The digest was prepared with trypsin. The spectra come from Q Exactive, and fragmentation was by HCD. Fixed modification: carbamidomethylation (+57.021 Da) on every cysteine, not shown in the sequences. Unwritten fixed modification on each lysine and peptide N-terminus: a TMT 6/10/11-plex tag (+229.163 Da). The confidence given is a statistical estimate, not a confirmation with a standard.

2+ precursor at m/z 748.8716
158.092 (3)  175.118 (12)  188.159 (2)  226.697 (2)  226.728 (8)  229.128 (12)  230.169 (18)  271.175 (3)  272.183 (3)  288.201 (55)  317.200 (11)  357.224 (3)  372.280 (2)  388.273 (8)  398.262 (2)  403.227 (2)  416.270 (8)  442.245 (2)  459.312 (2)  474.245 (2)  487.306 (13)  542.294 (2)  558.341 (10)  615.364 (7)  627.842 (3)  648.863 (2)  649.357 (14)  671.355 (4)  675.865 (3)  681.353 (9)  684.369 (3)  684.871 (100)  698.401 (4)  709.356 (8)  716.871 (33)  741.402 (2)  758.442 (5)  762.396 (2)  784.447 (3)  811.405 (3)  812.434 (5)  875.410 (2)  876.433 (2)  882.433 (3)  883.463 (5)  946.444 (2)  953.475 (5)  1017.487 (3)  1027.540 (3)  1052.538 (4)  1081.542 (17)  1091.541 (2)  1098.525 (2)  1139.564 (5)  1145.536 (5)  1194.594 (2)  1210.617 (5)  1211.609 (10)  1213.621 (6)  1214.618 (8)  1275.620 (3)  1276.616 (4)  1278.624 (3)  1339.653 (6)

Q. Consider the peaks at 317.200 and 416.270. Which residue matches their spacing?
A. Taking the difference yields 99.070, in agreement with valine (V), residue mass 99.068.

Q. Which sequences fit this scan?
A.
  SVAAGM[+15.9949]NAM[+15.9949]DLR, 99%

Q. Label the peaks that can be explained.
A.
158.092 → y1-NH3+
175.118 → y1+
230.169 → cleaved tag
271.175 → y2-NH3+
288.201 → y2+
317.200 → b1+
388.273 → a2+
398.262 → b2-H2O+
403.227 → y3+
416.270 → b2+
459.312 → a3+
487.306 → b3+
558.341 → b4+
615.364 → b5+
698.401 → b6-CH4SO+
716.871 → precursor-CH4SO++
762.396 → b6+
812.434 → b7-CH4SO+
875.410 → y8-CH4SO+
876.433 → b7+
946.444 → y9-CH4SO+
1145.536 → b10-CH4SO+

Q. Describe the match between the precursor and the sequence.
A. By calculation the m/z is 748.8736, which means an error of -2.6 ppm.

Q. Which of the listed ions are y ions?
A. y1, y2 and y3.